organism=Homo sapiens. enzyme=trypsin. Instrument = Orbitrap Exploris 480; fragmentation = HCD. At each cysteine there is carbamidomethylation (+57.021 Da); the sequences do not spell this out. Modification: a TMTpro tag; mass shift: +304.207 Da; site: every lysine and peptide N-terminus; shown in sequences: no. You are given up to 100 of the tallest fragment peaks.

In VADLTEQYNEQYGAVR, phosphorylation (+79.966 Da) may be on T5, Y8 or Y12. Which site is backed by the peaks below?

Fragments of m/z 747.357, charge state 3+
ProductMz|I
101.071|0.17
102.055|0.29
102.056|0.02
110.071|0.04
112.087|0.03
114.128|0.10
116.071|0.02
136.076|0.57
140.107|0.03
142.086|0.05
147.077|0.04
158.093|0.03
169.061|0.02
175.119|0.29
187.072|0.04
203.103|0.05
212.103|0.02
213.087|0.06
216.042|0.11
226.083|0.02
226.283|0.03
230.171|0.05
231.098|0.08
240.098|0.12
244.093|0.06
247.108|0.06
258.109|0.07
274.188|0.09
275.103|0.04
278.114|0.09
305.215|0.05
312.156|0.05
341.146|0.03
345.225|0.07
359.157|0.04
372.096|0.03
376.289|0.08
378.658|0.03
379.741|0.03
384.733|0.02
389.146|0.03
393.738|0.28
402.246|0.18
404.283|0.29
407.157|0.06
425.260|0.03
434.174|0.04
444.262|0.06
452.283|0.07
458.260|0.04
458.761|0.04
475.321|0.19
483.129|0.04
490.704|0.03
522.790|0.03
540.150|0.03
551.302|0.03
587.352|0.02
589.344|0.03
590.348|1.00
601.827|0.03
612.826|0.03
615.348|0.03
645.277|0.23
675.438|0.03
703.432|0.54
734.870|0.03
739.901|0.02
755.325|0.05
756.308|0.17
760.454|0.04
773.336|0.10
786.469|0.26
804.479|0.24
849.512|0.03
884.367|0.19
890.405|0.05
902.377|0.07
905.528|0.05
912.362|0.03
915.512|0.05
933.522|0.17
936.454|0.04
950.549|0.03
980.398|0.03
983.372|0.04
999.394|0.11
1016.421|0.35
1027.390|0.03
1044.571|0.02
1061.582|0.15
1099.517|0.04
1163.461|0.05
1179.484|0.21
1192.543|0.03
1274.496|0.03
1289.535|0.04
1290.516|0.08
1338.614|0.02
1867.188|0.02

So it is Y12: VADLTEQYNEQY(ph)GAVR. The fragment evidence, y6 at 773.336, y7 at 902.377 and y8 at 1016.421, agrees with Y12 but not with Y8. Agreement with y5 at 645.277, b5 at 804.479 and y8 at 1016.421 is found for Y12 but not for T5.

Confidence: secure
Matched peaks:
y1: 175.119
y2: 274.188
y3: 345.225
y4: 402.246
y5: 645.277
y6: 773.336
y7: 902.377
y8: 1016.421
y9: 1179.484
b1: 404.283
b2: 475.321
b3: 590.348
b4: 703.432
b5: 804.479
b6: 933.522
b7: 1061.582
y1-NH3: 158.093
y6-NH3: 756.308
y6-NH3++: 378.658
y7-H2O: 884.367
y8-NH3: 999.394
y10-H2O: 1289.535
y10-NH3: 1290.516
b5-H2O: 786.469
b6-H2O: 915.512
a1: 376.289
a4: 675.438
a6: 905.528
int AD: 187.072
int TE-CO: 203.103
int TE-H2O: 213.087
int NE-H2O: 226.083
int TE: 231.098
int EQ-H2O: 240.098
int NE: 244.093
int EQ: 258.109
int YN: 278.114
int TEQ-H2O: 341.146
int TEQ: 359.157
int QY(ph): 372.096
int YNE-H2O: 389.146
int YNE: 407.157
imm Q: 101.071
imm E: 102.055
imm R-NH3: 112.087
imm Y: 136.076
imm Y(ph): 216.042
intact tag: 305.215